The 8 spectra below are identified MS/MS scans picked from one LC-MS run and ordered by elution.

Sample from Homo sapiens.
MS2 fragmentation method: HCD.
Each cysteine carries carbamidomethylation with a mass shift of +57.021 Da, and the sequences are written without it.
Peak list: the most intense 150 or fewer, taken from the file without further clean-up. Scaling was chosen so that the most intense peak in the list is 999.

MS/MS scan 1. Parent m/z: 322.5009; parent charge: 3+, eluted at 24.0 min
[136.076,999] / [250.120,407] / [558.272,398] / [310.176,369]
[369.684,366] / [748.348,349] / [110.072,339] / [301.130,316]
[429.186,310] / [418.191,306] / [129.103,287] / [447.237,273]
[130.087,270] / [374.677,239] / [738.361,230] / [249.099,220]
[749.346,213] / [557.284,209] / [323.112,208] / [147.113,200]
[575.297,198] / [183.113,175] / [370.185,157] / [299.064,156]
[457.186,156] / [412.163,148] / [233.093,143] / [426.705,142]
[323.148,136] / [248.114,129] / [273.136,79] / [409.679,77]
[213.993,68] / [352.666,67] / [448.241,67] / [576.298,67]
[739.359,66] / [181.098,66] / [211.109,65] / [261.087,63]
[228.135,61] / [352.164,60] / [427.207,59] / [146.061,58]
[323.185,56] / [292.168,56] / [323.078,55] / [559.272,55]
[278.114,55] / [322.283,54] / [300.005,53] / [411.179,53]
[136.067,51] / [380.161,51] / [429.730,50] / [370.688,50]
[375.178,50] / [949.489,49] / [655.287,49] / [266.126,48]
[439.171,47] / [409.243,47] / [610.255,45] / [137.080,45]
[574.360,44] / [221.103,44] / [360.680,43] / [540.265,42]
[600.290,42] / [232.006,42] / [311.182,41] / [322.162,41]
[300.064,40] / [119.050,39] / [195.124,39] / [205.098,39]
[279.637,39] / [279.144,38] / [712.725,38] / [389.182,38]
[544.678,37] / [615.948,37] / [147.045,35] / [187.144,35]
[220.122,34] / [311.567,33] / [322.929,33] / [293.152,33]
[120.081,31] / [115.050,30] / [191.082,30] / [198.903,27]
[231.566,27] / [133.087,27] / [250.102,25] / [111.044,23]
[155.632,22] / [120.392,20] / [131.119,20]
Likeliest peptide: LNYQHYK
Conf.: very strong, 99%
Peaks accounted for: 110.072 H immonium, 129.103 y1-H2O, 130.087 y1-NH3, 136.076 Y immonium, 137.080 Y immonium M+1, 147.113 y1, 211.109 b2-NH3, 228.135 b2, 250.120 internal NY-CO, 266.126 internal QH, 273.136 internal HY-CO, 278.114 internal NY, 279.637 y4-NH3++, 292.168 y2-H2O, 293.152 y2-NH3, 301.130 internal HY, 310.176 y2, 311.182 y2 M+1, 369.684 y5++, 370.185 y5++ M+1, 370.688 y5++ M+2, 418.191 y6-NH3++, 426.705 y6++, 427.207 y6++ M+1, 447.237 y3, 448.241 y3 M+1, 557.284 y4-H2O, 558.272 y4-NH3, 559.272 y4-NH3 M+1, 575.297 y4, 576.298 y4 M+1, 738.361 y5, 739.359 y5 M+1

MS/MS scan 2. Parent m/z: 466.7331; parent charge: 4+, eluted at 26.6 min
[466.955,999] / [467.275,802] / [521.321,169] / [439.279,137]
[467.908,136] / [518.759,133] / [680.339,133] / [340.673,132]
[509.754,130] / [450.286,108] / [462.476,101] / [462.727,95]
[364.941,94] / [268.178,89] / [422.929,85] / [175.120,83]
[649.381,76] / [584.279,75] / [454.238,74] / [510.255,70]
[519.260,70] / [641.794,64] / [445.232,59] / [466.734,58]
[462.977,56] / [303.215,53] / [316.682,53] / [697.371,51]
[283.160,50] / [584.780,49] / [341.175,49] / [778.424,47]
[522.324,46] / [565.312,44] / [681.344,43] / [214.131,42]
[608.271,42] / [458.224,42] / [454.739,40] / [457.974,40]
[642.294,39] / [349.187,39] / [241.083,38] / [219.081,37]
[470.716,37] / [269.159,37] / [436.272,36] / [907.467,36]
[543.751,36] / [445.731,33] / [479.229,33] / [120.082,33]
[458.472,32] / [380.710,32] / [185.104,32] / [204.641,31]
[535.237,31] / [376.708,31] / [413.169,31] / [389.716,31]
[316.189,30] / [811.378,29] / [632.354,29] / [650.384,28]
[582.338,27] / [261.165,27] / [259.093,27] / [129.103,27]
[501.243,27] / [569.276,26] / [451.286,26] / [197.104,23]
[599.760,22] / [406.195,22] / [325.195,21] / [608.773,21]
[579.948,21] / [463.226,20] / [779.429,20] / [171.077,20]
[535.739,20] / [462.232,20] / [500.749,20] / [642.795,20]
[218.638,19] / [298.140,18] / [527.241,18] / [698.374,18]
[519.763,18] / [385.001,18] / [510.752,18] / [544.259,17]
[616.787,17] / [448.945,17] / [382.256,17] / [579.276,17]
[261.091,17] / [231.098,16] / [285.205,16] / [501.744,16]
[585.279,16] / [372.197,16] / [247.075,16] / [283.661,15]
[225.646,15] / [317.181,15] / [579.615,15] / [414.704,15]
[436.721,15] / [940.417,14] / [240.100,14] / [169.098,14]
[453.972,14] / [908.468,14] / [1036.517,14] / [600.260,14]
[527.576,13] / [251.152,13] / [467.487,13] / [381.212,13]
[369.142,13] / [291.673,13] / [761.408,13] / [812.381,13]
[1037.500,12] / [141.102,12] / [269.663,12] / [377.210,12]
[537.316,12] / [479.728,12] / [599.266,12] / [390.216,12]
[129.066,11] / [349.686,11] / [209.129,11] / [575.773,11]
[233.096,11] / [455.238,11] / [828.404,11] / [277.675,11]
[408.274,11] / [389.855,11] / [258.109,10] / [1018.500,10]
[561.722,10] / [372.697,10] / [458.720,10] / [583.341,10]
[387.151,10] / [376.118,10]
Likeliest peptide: KRPAEDMEEEQAFKR
Conf.: very strong, 99%
Peaks accounted for: 120.082 F immonium, 141.102 internal PA-CO, 169.098 internal PA, 175.120 y1, 218.638 b4-NH3++, 219.081 internal DM-CO, 225.646 y3++, 231.098 internal EE-CO, 233.096 internal ME-CO, 240.100 internal EQ-H2O, 241.083 internal EE-H2O, 247.075 internal DM, 258.109 internal EQ, 259.093 internal EE, 261.091 internal ME, 261.165 y4++, 268.178 b2-NH3, 283.160 b5-NH3++, 283.661 b5-NH3++ M+1, 285.205 b2, 291.673 b5++, 298.140 internal PAE, 303.215 y2, 316.682 y5-NH3++, 317.181 y5-NH3++ M+1, 325.195 y5++, 340.673 b6-NH3++, 341.175 b6-NH3++ M+1, 349.187 b6++, 349.686 b6++ M+1, 369.142 internal EEQ-H2O, 376.118 internal EDM, 380.710 y6-H2O++, 381.212 y6-H2O++ M+1, 382.256 b3, 387.151 internal EEQ, 389.716 y6++, 389.855 y9+++, 390.216 y6++ M+1, 406.195 b7-NH3++, 413.169 internal PAED, 414.704 b7++, 436.272 b4-NH3, 445.232 y7-H2O++, 445.731 y7-H2O++ M+1, 450.286 y3, 451.286 y3 M+1, 454.238 y7++, 454.739 y7++ M+1, 455.238 y7++ M+2, 462.232 prec-H2O++++, 462.476 prec-NH3++++, 462.727 prec-NH3++++ M+1, 462.977 prec-NH3++++ M+2, 463.226 prec-NH3++++ M+3, 466.734 prec++++, 470.716 b8-NH3++, 479.229 b8++, 479.728 b8++ M+1, 509.754 y8-H2O++, 510.255 y8-H2O++ M+1, 510.752 y8-H2O++ M+2, 518.759 y8++, 519.260 y8++ M+1, 519.763 y8++ M+2, 521.321 y4, 522.324 y4 M+1, 527.241 y13+++, 527.576 y13+++ M+1, 535.237 b9-NH3++, 535.739 b9-NH3++ M+1, 543.751 b9++, 565.312 b5-NH3, 579.276 y14+++, 579.615 y14+++ M+1, 579.948 y14+++ M+2, 582.338 b5, 583.341 b5 M+1, 584.279 y9++, 584.780 y9++ M+1, 585.279 y9++ M+2, 599.266 b10-H2O++, 599.760 b10-NH3++, 600.260 b10-NH3++ M+1, 608.271 b10++, 608.773 b10++ M+1, 632.354 y5-NH3, 641.794 y10++, 642.294 y10++ M+1, 642.795 y10++ M+2, 649.381 y5, 650.384 y5 M+1, 680.339 b6-NH3, 681.344 b6-NH3 M+1, 697.371 b6, 698.374 b6 M+1, 778.424 y6, 779.429 y6 M+1, 811.378 b7-NH3, 812.381 b7-NH3 M+1, 828.404 b7, 907.467 y7, 908.468 y7 M+1, 940.417 b8-NH3, 1018.500 y8-H2O, 1036.517 y8

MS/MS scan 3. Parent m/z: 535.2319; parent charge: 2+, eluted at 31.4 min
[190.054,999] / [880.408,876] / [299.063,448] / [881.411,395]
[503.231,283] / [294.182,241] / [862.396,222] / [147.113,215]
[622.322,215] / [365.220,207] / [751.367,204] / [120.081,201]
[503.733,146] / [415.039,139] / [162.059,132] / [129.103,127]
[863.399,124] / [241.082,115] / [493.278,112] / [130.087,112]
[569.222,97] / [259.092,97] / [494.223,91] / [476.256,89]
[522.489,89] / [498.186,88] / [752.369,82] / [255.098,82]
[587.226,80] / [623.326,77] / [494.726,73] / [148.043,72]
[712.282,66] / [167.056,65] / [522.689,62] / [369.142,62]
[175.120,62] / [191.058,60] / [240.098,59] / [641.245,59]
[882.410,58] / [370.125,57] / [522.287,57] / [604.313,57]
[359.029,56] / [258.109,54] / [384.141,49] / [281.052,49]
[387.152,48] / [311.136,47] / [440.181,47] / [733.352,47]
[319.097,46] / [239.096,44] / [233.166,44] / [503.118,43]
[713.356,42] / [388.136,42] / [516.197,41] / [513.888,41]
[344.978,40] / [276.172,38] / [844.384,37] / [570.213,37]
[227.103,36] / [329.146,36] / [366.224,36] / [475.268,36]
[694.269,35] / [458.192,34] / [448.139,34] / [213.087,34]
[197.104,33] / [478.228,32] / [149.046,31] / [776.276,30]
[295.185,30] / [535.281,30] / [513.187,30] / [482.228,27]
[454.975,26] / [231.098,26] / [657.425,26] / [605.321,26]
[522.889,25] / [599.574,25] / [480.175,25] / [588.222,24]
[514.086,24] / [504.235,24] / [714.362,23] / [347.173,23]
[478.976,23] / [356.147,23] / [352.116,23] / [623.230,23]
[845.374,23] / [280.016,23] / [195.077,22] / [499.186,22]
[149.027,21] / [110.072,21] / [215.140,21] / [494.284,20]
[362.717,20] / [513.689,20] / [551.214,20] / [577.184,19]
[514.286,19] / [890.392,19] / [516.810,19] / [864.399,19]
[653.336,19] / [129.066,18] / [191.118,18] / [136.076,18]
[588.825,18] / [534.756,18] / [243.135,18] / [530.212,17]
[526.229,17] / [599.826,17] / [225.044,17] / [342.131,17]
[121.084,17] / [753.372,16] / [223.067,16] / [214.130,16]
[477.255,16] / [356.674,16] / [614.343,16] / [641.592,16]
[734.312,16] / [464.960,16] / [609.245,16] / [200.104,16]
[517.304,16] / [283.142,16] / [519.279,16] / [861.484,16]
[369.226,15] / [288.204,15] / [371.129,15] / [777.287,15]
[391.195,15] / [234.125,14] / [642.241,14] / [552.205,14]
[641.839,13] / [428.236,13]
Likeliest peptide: [Acetyl]-M[Oxidation]EEEQAFK
Conf.: very strong, 99%
Peaks accounted for: 120.081 F immonium, 121.084 F immonium M+1, 129.103 y1-H2O, 130.087 y1-NH3, 147.113 y1, 162.059 a1, 190.054 b1, 191.058 b1 M+1, 200.104 internal QA, 231.098 internal EE-CO, 240.098 internal EQ-H2O, 241.082 internal EE-H2O, 255.098 b2-CH4SO, 258.109 internal EQ, 259.092 internal EE, 276.172 y2-H2O, 294.182 y2, 295.185 y2 M+1, 311.136 internal EQA-H2O, 319.097 b2, 329.146 internal EQA, 347.173 internal QAF, 365.220 y3, 366.224 y3 M+1, 369.142 internal EEQ-H2O, 370.125 internal EEE-H2O, 371.129 internal EEE-H2O M+1, 384.141 b3-CH4SO, 387.152 internal EEQ, 388.136 internal EEE, 448.139 b3, 458.192 internal EEQA, 475.268 y4-H2O, 476.256 y4-NH3, 477.255 y4-NH3 M+1, 493.278 y4, 494.284 y4 M+1, 503.231 prec-CH4SO++, 503.733 prec-CH4SO++ M+1, 504.235 prec-CH4SO++ M+2, 513.187 b4-CH4SO, 516.197 internal EEEQ, 526.229 prec-H2O++, 577.184 b4, 604.313 y5-H2O, 605.321 y5-H2O M+1, 622.322 y5, 623.326 y5 M+1, 641.245 b5-CH4SO, 712.282 b6-CH4SO, 733.352 y6-H2O, 751.367 y6, 752.369 y6 M+1, 753.372 y6 M+2, 776.276 b6, 862.396 y7-H2O, 863.399 y7-H2O M+1, 864.399 y7-H2O M+2, 880.408 y7, 881.411 y7 M+1, 882.410 y7 M+2

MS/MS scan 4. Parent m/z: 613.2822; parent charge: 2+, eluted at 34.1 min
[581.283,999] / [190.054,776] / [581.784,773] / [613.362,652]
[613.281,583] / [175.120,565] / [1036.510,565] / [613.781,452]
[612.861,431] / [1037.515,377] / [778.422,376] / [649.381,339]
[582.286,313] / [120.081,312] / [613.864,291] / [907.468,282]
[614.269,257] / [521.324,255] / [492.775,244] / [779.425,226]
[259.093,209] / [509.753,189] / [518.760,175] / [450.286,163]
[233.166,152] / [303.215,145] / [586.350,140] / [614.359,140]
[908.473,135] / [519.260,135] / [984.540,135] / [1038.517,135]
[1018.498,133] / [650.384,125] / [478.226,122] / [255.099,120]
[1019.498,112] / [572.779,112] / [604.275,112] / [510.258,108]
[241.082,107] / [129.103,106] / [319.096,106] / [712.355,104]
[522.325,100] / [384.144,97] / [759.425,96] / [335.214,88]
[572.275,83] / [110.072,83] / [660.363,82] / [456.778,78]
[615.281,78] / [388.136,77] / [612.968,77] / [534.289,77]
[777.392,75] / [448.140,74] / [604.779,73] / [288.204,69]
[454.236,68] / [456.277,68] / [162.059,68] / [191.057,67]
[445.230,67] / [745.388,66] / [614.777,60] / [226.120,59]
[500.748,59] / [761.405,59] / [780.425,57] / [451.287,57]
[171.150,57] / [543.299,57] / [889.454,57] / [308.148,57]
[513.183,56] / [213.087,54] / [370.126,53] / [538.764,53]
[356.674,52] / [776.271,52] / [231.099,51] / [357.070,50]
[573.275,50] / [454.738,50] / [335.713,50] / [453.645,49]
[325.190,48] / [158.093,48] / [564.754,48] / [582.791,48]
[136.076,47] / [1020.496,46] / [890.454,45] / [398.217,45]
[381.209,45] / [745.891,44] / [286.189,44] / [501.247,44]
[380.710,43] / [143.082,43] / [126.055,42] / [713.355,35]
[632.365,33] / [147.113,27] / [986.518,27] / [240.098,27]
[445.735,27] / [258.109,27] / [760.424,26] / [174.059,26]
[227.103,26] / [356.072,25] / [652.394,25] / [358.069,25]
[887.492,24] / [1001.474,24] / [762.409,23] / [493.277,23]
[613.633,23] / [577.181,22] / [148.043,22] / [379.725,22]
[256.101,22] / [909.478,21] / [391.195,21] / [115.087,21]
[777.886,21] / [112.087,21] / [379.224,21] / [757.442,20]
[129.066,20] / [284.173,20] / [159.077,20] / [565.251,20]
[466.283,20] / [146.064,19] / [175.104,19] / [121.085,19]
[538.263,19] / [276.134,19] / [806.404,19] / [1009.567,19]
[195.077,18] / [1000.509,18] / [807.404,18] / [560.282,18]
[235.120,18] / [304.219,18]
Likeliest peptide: [Acetyl]-M[Oxidation]EEEQAFKR
Conf.: very strong, 99%
Peaks accounted for: 112.087 R-NH3 immonium, 120.081 F immonium, 121.085 F immonium M+1, 158.093 y1-NH3, 162.059 a1, 175.120 y1, 190.054 b1, 191.057 b1 M+1, 231.099 internal EE-CO, 240.098 internal EQ-H2O, 241.082 internal EE-H2O, 255.099 b2-CH4SO, 256.101 b2-CH4SO M+1, 258.109 internal EQ, 259.093 internal EE, 286.189 y2-NH3, 303.215 y2, 304.219 y2 M+1, 319.096 b2, 325.190 y5++, 370.126 internal EEE-H2O, 380.710 y6-H2O++, 384.144 b3-CH4SO, 388.136 internal EEE, 445.230 y7-H2O++, 445.735 y7-H2O++ M+1, 448.140 b3, 450.286 y3, 451.287 y3 M+1, 454.236 y7++, 454.738 y7++ M+1, 509.753 y8-H2O++, 510.258 y8-H2O++ M+1, 513.183 b4-CH4SO, 518.760 y8++, 519.260 y8++ M+1, 521.324 y4, 522.325 y4 M+1, 577.181 b4, 581.283 prec-CH4SO++, 581.784 prec-CH4SO++ M+1, 582.286 prec-CH4SO++ M+2, 582.791 prec-CH4SO++ M+3, 604.275 prec-H2O++, 604.779 prec-H2O++ M+1, 613.281 prec++, 613.781 prec++ M+1, 649.381 y5, 650.384 y5 M+1, 761.405 y6-NH3, 762.409 y6-NH3 M+1, 776.271 b6, 778.422 y6, 779.425 y6 M+1, 780.425 y6 M+2, 889.454 y7-H2O, 890.454 y7-H2O M+1, 907.468 y7, 908.473 y7 M+1, 909.478 y7 M+2, 1018.498 y8-H2O, 1019.498 y8-H2O M+1, 1020.496 y8-H2O M+2, 1036.510 y8, 1037.515 y8 M+1, 1038.517 y8 M+2

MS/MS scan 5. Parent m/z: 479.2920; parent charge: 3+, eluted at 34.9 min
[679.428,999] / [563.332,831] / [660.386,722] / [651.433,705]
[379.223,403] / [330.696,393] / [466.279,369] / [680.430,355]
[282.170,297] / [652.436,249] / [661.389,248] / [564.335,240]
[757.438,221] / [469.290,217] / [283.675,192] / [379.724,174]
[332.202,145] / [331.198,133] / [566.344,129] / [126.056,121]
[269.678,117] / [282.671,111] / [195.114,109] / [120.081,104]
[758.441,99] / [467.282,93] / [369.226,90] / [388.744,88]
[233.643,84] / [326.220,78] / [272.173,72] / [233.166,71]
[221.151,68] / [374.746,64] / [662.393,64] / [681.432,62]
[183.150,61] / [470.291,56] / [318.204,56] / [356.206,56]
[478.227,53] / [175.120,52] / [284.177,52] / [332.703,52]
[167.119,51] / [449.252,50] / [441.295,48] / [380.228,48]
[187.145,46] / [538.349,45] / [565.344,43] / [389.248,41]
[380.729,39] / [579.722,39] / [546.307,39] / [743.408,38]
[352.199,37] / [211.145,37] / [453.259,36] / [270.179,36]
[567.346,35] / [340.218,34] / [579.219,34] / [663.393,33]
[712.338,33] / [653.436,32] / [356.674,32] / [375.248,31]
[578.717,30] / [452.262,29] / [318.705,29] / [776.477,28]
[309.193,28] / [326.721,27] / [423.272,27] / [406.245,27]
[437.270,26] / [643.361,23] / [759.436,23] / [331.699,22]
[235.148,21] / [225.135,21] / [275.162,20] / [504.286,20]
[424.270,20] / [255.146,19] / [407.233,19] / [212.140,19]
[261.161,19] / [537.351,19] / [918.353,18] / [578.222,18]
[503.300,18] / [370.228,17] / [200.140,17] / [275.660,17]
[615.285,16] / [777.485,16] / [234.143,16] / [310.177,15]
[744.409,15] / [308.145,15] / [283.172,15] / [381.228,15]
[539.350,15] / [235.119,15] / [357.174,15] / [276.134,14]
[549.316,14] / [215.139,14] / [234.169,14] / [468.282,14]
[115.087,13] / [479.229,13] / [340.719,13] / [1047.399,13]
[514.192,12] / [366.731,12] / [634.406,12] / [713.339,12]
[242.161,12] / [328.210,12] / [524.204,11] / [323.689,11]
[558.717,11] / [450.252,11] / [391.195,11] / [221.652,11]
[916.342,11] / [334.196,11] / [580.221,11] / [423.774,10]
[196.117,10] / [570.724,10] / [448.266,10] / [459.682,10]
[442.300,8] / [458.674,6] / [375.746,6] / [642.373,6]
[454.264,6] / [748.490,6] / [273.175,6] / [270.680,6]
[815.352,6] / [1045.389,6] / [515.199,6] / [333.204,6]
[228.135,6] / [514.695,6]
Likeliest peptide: [Acetyl]-SLLLLPPPPPPPR
Conf.: strong, 90%
Peaks accounted for: 167.119 internal PP-CO, 175.120 y1, 183.150 internal LP-CO, 195.114 internal PP, 196.117 internal PP M+1, 211.145 internal LP, 215.139 a2, 233.643 y4++, 234.143 y4++ M+1, 255.146 y2-NH3, 272.173 y2, 273.175 y2 M+1, 282.170 y5++, 282.671 y5++ M+1, 283.172 y5++ M+2, 330.696 y6++, 331.198 y6++ M+1, 331.699 y6++ M+2, 352.199 y3-NH3, 369.226 y3, 370.228 y3 M+1, 379.223 y7++, 379.724 y7++ M+1, 380.228 y7++ M+2, 380.729 y7++ M+3, 448.266 y4-H2O, 449.252 y4-NH3, 450.252 y4-NH3 M+1, 466.279 y4, 467.282 y4 M+1, 468.282 y4 M+2, 546.307 y5-NH3, 563.332 y5, 564.335 y5 M+1, 565.344 y5 M+2, 643.361 y6-NH3, 660.386 y6, 661.389 y6 M+1, 662.393 y6 M+2, 663.393 y6 M+3, 757.438 y7, 758.441 y7 M+1

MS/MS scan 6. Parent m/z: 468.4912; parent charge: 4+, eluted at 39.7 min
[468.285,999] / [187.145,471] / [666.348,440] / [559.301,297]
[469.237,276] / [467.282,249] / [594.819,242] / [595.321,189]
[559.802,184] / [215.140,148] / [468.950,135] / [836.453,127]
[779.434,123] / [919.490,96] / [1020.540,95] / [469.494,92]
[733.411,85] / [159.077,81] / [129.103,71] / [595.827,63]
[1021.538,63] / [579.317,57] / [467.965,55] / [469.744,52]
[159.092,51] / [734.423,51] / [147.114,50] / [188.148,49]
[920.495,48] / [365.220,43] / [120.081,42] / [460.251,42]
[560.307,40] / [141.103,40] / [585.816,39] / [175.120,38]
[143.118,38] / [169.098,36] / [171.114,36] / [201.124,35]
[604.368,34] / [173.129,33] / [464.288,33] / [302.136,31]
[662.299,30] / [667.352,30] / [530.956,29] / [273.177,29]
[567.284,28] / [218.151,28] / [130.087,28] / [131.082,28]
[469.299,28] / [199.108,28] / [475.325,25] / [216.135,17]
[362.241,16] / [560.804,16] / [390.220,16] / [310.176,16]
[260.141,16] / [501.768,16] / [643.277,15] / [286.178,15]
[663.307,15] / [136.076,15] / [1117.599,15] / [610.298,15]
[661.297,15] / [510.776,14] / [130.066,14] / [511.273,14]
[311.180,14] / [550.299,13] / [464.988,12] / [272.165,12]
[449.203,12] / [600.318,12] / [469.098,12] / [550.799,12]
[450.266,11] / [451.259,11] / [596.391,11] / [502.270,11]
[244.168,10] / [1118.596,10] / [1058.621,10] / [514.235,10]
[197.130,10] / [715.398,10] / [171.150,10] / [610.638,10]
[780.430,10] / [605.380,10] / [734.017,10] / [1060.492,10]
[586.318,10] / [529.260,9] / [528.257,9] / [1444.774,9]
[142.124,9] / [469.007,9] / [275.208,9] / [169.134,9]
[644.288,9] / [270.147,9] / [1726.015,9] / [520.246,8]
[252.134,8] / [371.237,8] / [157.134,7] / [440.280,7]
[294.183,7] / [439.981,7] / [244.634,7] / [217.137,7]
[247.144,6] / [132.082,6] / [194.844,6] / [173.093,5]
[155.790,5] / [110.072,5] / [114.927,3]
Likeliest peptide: [Carbamyl]-HCKTLAPTWEELSKK
Conf.: strong, 90%
Peaks accounted for: 110.072 H immonium, 129.103 y1-H2O, 130.087 y1-NH3, 147.114 y1, 159.092 W immonium, 252.134 internal APT-H2O, 270.147 internal APT, 275.208 y2, 286.178 internal TLA, 362.241 y3, 460.251 y7++, 475.325 y4, 501.768 y8-H2O++, 502.270 y8-H2O++ M+1, 510.776 y8++, 514.235 internal PTWE, 550.299 y9-H2O++, 550.799 y9-H2O++ M+1, 559.301 y9++, 559.802 y9++ M+1, 560.307 y9++ M+2, 585.816 y10-H2O++, 586.318 y10-H2O++ M+1, 594.819 y10++, 595.321 y10++ M+1, 595.827 y10++ M+2, 604.368 y5, 643.277 internal PTWEE, 715.398 y6-H2O, 733.411 y6, 919.490 y7, 920.495 y7 M+1, 1020.540 y8, 1021.538 y8 M+1, 1117.599 y9, 1118.596 y9 M+1

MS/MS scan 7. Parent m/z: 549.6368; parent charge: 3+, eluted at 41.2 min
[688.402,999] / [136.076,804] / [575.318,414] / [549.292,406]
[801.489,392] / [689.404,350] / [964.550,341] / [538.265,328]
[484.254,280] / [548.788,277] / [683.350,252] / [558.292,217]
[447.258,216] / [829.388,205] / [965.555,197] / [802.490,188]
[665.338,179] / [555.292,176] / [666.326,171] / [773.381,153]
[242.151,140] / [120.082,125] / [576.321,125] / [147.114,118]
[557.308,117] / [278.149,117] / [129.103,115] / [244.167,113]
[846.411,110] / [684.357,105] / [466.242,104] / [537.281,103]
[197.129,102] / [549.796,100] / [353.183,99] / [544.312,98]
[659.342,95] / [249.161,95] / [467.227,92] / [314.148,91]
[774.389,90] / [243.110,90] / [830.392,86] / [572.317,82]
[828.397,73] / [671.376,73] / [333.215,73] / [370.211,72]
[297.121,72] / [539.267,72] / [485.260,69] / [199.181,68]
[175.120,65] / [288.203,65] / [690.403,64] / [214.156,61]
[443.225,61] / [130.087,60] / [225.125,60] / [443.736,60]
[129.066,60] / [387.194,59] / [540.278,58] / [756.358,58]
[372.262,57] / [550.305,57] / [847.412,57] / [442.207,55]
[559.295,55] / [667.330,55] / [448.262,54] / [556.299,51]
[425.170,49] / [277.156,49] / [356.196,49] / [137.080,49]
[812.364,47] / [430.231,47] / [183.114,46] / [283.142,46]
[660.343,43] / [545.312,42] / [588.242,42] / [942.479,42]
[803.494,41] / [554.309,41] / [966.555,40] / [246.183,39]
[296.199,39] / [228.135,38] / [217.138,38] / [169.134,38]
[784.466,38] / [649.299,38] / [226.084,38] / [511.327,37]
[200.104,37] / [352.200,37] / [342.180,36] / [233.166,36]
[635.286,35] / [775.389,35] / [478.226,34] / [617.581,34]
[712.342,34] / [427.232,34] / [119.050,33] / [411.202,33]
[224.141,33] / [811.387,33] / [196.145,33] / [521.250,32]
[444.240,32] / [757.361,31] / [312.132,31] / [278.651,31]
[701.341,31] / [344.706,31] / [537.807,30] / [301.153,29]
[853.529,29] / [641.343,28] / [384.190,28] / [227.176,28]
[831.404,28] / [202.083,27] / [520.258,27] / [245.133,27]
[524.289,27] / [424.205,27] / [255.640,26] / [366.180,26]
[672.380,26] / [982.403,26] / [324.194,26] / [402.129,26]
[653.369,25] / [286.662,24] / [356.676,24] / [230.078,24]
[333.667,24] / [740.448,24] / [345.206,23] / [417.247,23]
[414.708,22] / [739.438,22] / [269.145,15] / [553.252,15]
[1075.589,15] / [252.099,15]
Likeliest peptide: QIQNAQYLLQNSVK
Conf.: very strong, 99%
Peaks accounted for: 129.103 y1-H2O, 130.087 y1-NH3, 136.076 Y immonium, 137.080 Y immonium M+1, 147.114 y1, 199.181 internal LL-CO, 200.104 internal AQ, 202.083 internal NS, 214.156 a2, 224.141 b2-H2O, 225.125 b2-NH3, 227.176 internal LL, 242.151 b2, 243.110 internal QN, 246.183 y2, 249.161 internal YL-CO, 277.156 internal YL, 283.142 internal NSV-H2O, 301.153 internal NSV, 314.148 internal QNA, 333.215 y3, 344.706 y6++, 345.206 y6++ M+1, 352.200 b3-H2O, 353.183 b3-NH3, 356.196 internal IQN, 370.211 b3, 427.232 internal IQNA, 430.231 y4-NH3, 442.207 internal QNAQ, 443.225 internal LQNS, 447.258 y4, 448.262 y4 M+1, 466.242 b4-H2O, 467.227 b4-NH3, 484.254 b4, 485.260 b4 M+1, 537.281 b5-H2O, 537.807 y9-H2O++, 538.265 b5-NH3, 539.267 b5-NH3 M+1, 555.292 b5, 556.299 b5 M+1, 557.308 y5-H2O, 558.292 y5-NH3, 559.295 y5-NH3 M+1, 575.318 y5, 576.321 y5 M+1, 665.338 b6-H2O, 666.326 b6-NH3, 667.330 b6-NH3 M+1, 671.376 y6-NH3, 672.380 y6-NH3 M+1, 683.350 b6, 684.357 b6 M+1, 688.402 y6, 689.404 y6 M+1, 690.403 y6 M+2, 784.466 y7-NH3, 801.489 y7, 802.490 y7 M+1, 803.494 y7 M+2, 828.397 b7-H2O, 829.388 b7-NH3, 830.392 b7-NH3 M+1, 846.411 b7, 847.412 b7 M+1, 942.479 b8-NH3, 964.550 y8, 965.555 y8 M+1, 966.555 y8 M+2, 1075.589 y9-NH3

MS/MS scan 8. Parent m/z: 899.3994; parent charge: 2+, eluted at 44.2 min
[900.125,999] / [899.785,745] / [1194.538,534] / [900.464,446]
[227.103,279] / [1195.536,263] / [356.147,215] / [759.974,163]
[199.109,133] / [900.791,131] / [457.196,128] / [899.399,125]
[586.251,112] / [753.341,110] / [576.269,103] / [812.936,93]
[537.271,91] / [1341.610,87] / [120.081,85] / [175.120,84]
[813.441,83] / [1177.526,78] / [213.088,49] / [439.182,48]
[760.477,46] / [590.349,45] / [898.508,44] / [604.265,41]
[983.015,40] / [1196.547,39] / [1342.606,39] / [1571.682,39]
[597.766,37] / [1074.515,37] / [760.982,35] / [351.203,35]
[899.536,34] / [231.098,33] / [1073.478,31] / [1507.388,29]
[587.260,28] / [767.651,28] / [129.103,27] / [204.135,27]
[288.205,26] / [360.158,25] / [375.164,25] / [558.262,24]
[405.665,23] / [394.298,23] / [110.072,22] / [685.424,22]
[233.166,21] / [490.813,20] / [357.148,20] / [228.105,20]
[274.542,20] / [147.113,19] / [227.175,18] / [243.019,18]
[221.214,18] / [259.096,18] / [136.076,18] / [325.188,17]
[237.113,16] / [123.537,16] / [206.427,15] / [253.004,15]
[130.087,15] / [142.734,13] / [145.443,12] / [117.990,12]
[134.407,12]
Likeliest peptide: PEETFPNTETN[Deamidated]GEFGK
Conf.: very strong, 99%
Peaks accounted for: 120.081 F immonium, 129.103 y1-H2O, 130.087 y1-NH3, 147.113 y1, 199.109 a2, 204.135 y2, 213.088 internal ET-H2O, 227.103 b2, 228.105 b2 M+1, 231.098 internal ET, 351.203 y3, 356.147 b3, 357.148 b3 M+1, 439.182 b4-H2O, 457.196 b4, 537.271 y5, 576.269 a5, 586.251 b5-H2O, 587.260 b5-H2O M+1, 597.766 y11++, 604.265 b5, 753.341 y7, 899.399 prec++, 1177.526 y11-NH3, 1194.538 y11, 1195.536 y11 M+1, 1196.547 y11 M+2, 1341.610 y12, 1342.606 y12 M+1, 1571.682 y14